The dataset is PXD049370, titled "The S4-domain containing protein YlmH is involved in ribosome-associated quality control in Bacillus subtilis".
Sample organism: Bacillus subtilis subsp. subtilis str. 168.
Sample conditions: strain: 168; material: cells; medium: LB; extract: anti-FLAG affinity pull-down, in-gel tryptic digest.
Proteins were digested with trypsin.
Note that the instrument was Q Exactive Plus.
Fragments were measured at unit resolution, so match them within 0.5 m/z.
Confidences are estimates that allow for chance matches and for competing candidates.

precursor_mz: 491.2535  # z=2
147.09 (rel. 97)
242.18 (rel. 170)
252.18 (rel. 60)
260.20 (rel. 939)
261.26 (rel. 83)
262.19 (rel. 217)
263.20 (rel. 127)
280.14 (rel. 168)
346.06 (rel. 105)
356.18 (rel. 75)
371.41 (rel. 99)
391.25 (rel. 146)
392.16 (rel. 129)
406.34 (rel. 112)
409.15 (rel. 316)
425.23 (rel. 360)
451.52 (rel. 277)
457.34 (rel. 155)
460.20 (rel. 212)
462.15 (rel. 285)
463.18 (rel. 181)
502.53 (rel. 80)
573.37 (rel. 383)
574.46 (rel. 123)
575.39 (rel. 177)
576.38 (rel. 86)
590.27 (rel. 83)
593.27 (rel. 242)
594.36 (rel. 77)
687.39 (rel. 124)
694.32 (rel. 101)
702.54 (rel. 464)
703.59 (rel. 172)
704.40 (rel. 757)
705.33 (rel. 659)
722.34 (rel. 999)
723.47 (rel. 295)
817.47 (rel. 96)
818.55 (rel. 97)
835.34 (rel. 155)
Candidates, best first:
* (fo)-NHEALEIK (0.90)
Modifications: formylation on the N-terminus | Neutral mass: 980.492 Da | Residues the ladder does not order: N1-H2, A4-L5
Peak labels:
m/z 147.09: y(1)
m/z 260.20: y(2)
m/z 573.37: y(5)
m/z 702.54: y(6)
m/z 280.14: b(2)
m/z 409.15: b(3)
m/z 593.27: b(5)
m/z 722.34: b(6)
m/z 835.34: b(7)
m/z 242.18: y(2)-H2O
m/z 262.19: b(2)-H2O
m/z 462.15: b(4)-H2O
m/z 704.40: b(6)-H2O
m/z 817.47: b(7)-H2O
m/z 252.18: a(2)
m/z 694.32: a(6)
m/z 574.46: y(5) 13C
m/z 594.36: b(5) 13C
m/z 703.59: y(6) 13C
m/z 723.47: b(6) 13C